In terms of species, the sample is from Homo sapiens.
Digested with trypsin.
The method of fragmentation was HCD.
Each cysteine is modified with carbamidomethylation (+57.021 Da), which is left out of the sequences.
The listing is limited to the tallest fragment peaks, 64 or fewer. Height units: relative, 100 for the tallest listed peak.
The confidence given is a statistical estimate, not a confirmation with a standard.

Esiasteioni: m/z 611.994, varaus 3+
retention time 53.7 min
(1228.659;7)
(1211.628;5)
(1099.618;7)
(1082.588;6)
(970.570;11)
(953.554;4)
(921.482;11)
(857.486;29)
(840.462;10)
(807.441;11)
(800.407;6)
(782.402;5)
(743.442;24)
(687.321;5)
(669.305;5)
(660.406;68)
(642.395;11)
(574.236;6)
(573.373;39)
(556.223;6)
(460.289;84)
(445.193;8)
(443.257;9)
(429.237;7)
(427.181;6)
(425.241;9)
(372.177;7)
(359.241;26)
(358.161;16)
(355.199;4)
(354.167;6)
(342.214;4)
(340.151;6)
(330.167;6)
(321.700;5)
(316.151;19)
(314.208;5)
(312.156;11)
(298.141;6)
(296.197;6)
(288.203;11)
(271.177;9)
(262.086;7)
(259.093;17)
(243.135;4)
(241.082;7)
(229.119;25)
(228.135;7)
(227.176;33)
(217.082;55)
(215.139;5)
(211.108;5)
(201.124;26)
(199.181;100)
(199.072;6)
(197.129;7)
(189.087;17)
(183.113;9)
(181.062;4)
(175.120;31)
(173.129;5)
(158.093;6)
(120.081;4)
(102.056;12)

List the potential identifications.
LLSEVEELNM(+15.99)SLTALR
Confidence: almost certain, 99%

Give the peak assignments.
y1 +R = 175.120, y2 +L = 288.203, y3 +A = 359.241, y4 +T = 460.289, y5 +L = 573.373, y6 +S = 660.406, y7 +M(+15.99) = 807.441, y8 +N = 921.482, b2 +LL = 227.176, b3 +S = 314.208, b7 = 800.407, y1-NH3 = 158.093, y2-NH3 = 271.177, y3-NH3 = 342.214, y6-H2O = 642.395, y6-H2O(2+) = 321.700, y7-CH4SO = 743.442, y8-CH4SO = 857.486, y9-CH4SO = 970.570, y10-CH4SO = 1099.618, y11-CH4SO = 1228.659, b3-H2O = 296.197, b4-H2O = 425.241, b7-H2O = 782.402, a2 = 199.181, internal LS-CO = 173.129, internal LS-H2O = 183.113, internal SE-CO = 189.087, internal LT-H2O = 197.129, internal SE-H2O = 199.072, internal LS = 201.124, internal EV-H2O = 211.108, internal LT = 215.139, internal SE = 217.082, internal LN = 228.135, internal EV = 229.119, internal EE-H2O = 241.082, internal EL = 243.135, internal EE = 259.093, internal NM(+15.99) = 262.086, internal SEV-H2O = 298.141, internal LSE-H2O = 312.156, internal SEV = 316.151, internal LSE = 330.167, internal EVE-H2O = 340.151, internal EEL-H2O = 354.167, internal EVE = 358.161, internal EEL = 372.177, internal LSEV = 429.237, internal SEVE = 445.193, immonium E = 102.056

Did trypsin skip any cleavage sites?
No missed sites.

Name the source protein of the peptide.
Tektin-4 (TEKT4, Q8WW24), residues 365 to 380.

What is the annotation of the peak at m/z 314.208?
The peak at m/z 314.208 is b3: the first 3 residues (LLS), charge 1+.